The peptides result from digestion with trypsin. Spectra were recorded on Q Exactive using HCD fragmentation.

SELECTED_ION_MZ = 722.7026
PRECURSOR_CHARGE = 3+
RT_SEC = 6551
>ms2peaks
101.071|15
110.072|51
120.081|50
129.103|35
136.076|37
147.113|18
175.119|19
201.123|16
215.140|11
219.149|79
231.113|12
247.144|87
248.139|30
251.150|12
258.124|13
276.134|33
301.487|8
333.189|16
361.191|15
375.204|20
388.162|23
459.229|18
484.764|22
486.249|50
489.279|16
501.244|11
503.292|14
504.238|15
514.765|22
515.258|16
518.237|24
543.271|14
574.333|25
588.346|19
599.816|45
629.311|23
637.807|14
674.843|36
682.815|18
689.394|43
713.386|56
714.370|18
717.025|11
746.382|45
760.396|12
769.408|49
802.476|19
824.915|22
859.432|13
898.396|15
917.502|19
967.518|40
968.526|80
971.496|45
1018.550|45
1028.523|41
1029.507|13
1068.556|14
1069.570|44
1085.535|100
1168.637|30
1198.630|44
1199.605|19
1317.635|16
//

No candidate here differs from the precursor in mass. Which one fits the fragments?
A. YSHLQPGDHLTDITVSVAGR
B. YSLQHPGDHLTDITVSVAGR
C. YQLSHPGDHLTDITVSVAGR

YSHLQPGDHLTDITVSVAGR, option A.

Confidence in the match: confident
Peak annotations: 110.072: Imm-H; 769.408: y15++; 1018.550: y10; 689.394: y7; 136.076: Imm-Y; 518.237: b9++; 388.162: b3; 629.311: b5; 824.915: y16-NH3++; 917.502: y9; 802.476: y8; 175.119: y1; 588.346: y6; 682.815: b12++; 489.279: y5; 101.071: Imm-Q; 898.396: b8; 760.396: y15-H2O++; 501.244: b4; 717.025: precursor-NH3+++